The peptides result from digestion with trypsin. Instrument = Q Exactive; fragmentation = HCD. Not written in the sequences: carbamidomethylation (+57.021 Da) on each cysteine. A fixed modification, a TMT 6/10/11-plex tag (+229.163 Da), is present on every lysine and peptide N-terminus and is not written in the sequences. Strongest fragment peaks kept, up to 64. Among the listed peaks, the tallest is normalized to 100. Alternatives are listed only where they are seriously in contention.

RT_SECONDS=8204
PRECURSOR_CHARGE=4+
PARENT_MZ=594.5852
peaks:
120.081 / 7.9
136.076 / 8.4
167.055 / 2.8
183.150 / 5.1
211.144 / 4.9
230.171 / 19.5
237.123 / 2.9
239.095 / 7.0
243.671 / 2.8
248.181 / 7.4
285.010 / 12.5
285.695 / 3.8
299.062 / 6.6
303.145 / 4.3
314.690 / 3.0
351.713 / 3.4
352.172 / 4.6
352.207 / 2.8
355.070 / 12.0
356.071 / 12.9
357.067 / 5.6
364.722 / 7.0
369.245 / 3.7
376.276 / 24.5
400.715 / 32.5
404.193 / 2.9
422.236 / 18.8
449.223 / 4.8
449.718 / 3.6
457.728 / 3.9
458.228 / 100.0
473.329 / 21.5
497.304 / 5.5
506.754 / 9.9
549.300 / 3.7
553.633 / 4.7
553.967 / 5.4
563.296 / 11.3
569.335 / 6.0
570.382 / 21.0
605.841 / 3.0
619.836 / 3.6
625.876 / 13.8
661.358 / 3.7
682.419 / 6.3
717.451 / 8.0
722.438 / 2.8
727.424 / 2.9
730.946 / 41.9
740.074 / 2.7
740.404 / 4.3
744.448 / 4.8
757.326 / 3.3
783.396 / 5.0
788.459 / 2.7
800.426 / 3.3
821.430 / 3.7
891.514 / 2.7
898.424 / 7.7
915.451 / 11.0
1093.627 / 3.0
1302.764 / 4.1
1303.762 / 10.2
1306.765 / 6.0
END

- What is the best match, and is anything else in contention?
  * RQNGDDPLLTYRFPPK: firm

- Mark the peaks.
  120.081 is Imm-F | 136.076 is Imm-Y | 183.150 is int. PL-28 | 211.144 is int. PL | 230.171 is whole tag | 285.695 is y3(2+) | 314.690 is b3(2+) | 376.276 is y1 | 400.715 is b5(2+) | 449.223 is b6-18(2+) | 449.718 is b6-17(2+) | 458.228 is b6(2+) | 473.329 is y2 | 497.304 is b2-17 | 506.754 is b7(2+) | 553.633 is b12(3+) | 553.967 is b12(3+) M+1 | 563.296 is b8(2+) | 569.335 is y7(2+) | 570.382 is y3 | 619.836 is b9(2+) | 625.876 is y8(2+) | 661.358 is b10-18(2+) | 682.419 is y9(2+) | 717.451 is y4 | 722.438 is y10-17(2+) | 730.946 is y10(2+) | 783.396 is b5-17 | 788.459 is y11(2+) | 800.426 is b5 | 821.430 is b12-17(2+) | 898.424 is b6-17 | 915.451 is b6

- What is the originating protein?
  Prelamin-A/C (LMNA, P02545), residues 471 to 486.